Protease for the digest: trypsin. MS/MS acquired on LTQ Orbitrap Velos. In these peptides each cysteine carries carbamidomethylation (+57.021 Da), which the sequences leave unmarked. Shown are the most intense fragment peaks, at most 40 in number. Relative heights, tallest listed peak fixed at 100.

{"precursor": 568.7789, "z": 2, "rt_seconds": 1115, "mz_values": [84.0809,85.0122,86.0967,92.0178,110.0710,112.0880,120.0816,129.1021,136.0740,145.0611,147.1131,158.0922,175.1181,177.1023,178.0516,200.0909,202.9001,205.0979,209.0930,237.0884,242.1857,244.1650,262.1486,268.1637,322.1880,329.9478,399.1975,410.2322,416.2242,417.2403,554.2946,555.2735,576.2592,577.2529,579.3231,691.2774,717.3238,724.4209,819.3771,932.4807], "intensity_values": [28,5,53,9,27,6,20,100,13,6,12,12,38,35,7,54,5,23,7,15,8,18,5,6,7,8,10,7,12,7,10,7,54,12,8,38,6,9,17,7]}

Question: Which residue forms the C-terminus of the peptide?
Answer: Residue: arginine (R).

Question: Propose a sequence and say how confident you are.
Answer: GFLKDCPSGR
Probability correct: 0.99

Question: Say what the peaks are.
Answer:
| m/z | ion |
|---|---|
| 175.1181 | y(1) |
| 416.2242 | y(4) |
| 576.2592 | y(5) |
| 691.2774 | y(6) |
| 819.3771 | y(7) |
| 205.0979 | b(2) |
| 158.0922 | y(1)-NH3 |
| 399.1975 | y(4)-NH3 |
| 177.1023 | a(2) |
| 145.0611 | int SG |
| 242.1857 | int LK |
| 84.0809 | imm. K-NH3 |
| 86.0967 | imm. L/I |
| 112.0880 | imm. R-NH3 |
| 120.0816 | imm. F |